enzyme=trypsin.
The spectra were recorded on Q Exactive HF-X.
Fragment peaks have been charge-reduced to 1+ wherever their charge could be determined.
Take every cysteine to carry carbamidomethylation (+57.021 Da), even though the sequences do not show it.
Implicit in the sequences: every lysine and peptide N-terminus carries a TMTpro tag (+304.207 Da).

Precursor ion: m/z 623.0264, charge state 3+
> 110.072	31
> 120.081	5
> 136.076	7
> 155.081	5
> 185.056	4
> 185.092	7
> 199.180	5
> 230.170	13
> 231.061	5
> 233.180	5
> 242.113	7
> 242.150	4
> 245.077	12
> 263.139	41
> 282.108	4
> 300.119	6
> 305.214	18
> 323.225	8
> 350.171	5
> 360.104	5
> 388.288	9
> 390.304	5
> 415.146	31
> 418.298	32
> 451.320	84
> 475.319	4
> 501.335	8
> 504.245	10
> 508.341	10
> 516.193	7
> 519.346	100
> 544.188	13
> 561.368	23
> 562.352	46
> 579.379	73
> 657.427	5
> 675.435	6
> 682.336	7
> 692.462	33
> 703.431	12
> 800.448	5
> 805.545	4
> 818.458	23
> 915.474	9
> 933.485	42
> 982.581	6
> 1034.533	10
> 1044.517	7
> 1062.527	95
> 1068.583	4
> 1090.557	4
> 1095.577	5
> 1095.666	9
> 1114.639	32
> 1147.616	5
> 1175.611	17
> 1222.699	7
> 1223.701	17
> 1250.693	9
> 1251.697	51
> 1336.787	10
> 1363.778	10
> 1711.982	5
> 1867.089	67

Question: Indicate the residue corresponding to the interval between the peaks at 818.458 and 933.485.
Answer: A residue mass of 115.027, that of aspartate (D), matches the observed gap of 115.027.

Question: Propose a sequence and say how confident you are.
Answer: LTPSDDELLQK
How sure: 0.99

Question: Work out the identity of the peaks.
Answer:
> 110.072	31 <n/a>
> 120.081	5 <n/a>
> 136.076	7 <n/a>
> 155.081	5 <n/a>
> 185.056	4 <n/a>
> 185.092	7 <PS internal>
> 199.180	5 <n/a>
> 230.170	13 <n/a>
> 231.061	5 <DD internal>
> 233.180	5 <n/a>
> 242.113	7 <n/a>
> 242.150	4 <LQ internal>
> 245.077	12 <DE internal>
> 263.139	41 <n/a>
> 282.108	4 <PSD-H2O internal>
> 300.119	6 <PSD internal>
> 305.214	18 <tag ion>
> 323.225	8 <n/a>
> 350.171	5 <n/a>
> 360.104	5 <DDE internal>
> 388.288	9 <n/a>
> 390.304	5 <a1+>
> 415.146	31 <PSDD internal>
> 418.298	32 <b1+>
> 451.320	84 <y1+>
> 475.319	4 <n/a>
> 501.335	8 <b2-H2O+>
> 504.245	10 <n/a>
> 508.341	10 <n/a>
> 516.193	7 <n/a>
> 519.346	100 <b2+>
> 544.188	13 <PSDDE internal>
> 561.368	23 <y2-H2O+>
> 562.352	46 <y2-NH3+>
> 579.379	73 <y2+>
> 657.427	5 <n/a>
> 675.435	6 <y3-NH3+>
> 682.336	7 <n/a>
> 692.462	33 <y3+>
> 703.431	12 <b4+>
> 800.448	5 <b5-H2O+>
> 805.545	4 <y4+>
> 818.458	23 <b5+>
> 915.474	9 <b6-H2O+>
> 933.485	42 <b6+>
> 982.581	6 <n/a>
> 1034.533	10 <a7+>
> 1044.517	7 <b7-H2O+>
> 1062.527	95 <b7+>
> 1068.583	4 <n/a>
> 1090.557	4 <n/a>
> 1095.577	5 <n/a>
> 1095.666	9 <n/a>
> 1114.639	32 <n/a>
> 1147.616	5 <y7-NH3+>
> 1175.611	17 <b8+>
> 1222.699	7 <n/a>
> 1223.701	17 <n/a>
> 1250.693	9 <n/a>
> 1251.697	51 <n/a>
> 1336.787	10 <n/a>
> 1363.778	10 <n/a>
> 1711.982	5 <n/a>
> 1867.089	67 <n/a>